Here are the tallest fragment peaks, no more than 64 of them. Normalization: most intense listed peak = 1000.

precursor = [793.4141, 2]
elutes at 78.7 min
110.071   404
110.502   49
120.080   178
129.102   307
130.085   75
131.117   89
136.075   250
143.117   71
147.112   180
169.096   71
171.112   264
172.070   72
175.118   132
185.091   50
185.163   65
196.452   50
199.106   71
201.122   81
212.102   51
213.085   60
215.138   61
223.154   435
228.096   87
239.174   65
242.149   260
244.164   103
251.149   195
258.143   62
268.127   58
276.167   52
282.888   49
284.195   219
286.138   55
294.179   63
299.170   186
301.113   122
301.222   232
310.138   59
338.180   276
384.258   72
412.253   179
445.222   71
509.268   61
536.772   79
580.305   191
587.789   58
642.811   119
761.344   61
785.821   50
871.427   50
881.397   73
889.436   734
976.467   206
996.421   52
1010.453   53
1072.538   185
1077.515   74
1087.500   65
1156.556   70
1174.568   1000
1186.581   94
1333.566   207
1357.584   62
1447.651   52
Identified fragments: 147.112 -> y1 +K | 294.179 -> y2 +F | 509.268 -> y4 +SQ | 580.305 -> y5 +A | 889.436 -> y8 +PPD | 445.222 -> y8++ | 976.467 -> y9 +S | 1077.515 -> y10 +T | 1174.568 -> y11 +P | 587.789 -> y11++ | 171.112 -> b2 +LG | 284.195 -> b3 +L | 412.253 -> b4 +Q | 129.102 -> y1-H2O | 130.085 -> y1-NH3 | 276.167 -> y2-H2O | 871.427 -> y8-H2O | 1156.556 -> y11-H2O | 642.811 -> y12-H2O++ | 143.117 -> a2 | 384.258 -> a4 | 185.091 -> internal SP | 199.106 -> internal PT | 213.085 -> internal PD | 242.149 -> internal LQ | 268.127 -> internal PTS-H2O | 286.138 -> internal PTS | 299.170 -> internal GLQ | 310.138 -> internal PPD | 120.080 -> Imm-F
Call: LGLQPTSPPDASQFK
P(correct): 99%
Mods: none
Error: -0.7 ppm
Explained intensity: 56%
Backbone bonds with an ion: 10 of 14
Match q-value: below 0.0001
Source protein: Hexosyltransferase (LOC115566602, A0A671TG02)
Residues: 330-344
Protein's organism: Sparus aurata
Observed mass: 1584.814 Da
Residues whose order the peaks leave open: L1-G2, P8-D10, S12-Q13

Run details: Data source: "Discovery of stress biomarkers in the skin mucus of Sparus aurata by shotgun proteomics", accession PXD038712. The sample was taken from Sparus aurata. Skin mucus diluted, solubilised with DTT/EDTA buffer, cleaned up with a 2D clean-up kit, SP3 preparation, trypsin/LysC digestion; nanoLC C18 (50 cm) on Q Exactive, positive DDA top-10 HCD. The sample: material: skin mucus; treatment: hypoxia. Digestion protease: trypsin. Instrument | Q Exactive.